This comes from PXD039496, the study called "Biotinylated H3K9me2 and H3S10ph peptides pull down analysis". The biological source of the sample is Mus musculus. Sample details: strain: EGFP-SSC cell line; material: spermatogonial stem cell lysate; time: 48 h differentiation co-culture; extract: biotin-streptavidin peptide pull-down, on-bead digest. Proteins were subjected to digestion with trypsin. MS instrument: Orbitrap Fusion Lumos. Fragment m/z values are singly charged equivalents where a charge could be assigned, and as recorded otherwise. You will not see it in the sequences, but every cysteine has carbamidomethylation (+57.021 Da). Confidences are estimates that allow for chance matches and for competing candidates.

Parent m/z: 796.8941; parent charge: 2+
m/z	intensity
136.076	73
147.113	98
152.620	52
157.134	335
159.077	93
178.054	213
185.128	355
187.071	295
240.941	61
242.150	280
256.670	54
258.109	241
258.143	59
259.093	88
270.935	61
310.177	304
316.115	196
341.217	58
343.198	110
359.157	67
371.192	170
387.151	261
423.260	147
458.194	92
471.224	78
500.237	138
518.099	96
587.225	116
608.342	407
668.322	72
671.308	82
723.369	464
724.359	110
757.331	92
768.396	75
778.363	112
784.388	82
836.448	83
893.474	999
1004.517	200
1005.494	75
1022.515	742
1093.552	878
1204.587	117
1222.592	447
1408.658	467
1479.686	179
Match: IAGEEAEGIDGQIYK
Confidence: very high
Calculated mass: 1591.7730 Da
Error: +0.4 ppm
Intensity explained: 82%
Cleavages seen: 13 of 14
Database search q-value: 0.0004
Protein: HEAT repeat-containing protein 1 (Heatr1, G3X9B1)
Protein positions: 362-376
Protein's organism: Mus musculus
Cleavage: one end was not made by the enzyme
Stretches of unproven order: G11-Q12
Labelled peaks:
ion	m/z
immonium Y	136.08
y1	147.11
a2	157.13
int. GE-CO	159.08
b2	185.13
int. GE	187.07
b3	242.15
int. AGE	258.11
int. EE	259.09
y2	310.18
int. GEE	316.12
a4	343.20
b4	371.19
int. AGEE	387.15
y3	423.26
b5	500.24
y5	608.34
y6	723.37
b8	757.33
y7	836.45
y8	893.47
y9-NH3	1005.49
y9	1022.52
y10	1093.55
y11-H2O	1204.59
y11	1222.59
y13	1408.66
y14	1479.69